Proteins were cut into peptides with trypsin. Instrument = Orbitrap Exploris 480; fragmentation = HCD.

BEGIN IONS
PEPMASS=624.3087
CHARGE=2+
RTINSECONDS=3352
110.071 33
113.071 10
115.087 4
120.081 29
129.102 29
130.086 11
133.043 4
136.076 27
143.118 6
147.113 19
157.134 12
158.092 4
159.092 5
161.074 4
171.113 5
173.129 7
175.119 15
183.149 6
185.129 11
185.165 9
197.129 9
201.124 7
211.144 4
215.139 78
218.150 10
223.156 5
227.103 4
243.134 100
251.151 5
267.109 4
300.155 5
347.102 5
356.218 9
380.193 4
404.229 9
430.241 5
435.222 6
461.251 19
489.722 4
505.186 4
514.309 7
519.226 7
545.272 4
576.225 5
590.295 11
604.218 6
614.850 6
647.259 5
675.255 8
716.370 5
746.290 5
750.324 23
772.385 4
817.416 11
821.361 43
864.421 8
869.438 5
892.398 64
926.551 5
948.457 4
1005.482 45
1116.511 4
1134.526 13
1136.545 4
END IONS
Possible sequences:
#1 IEIAAC(cam)EGWAK, 99%
Mods: carbamidomethylation on C6; Theoretical neutral mass: 1246.6016 Da; Intensity explained: 63%; Bonds covered: 10 of 10; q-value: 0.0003; Taxon: Dehalobacter restrictus; Precursor neutral mass: 1246.603 Da
Annotated peaks:
- 147.113: y1
- 218.150: y2
- 404.229: y3
- 461.251: y4
- 590.295: y5
- 750.324: y6
- 821.361: y7
- 892.398: y8
- 1005.482: y9
- 1134.526: y10
- 243.134: b2
- 356.218: b3
- 129.102: y1-H2O
- 130.086: y1-NH3
- 201.124: y2-NH3
- 1116.511: y10-H2O
- 215.139: a2
- 157.134: IA-CO internal
- 185.129: IA internal
- 347.102: C(cam)EG internal
- 133.043: C(cam) immonium
- 159.092: W immonium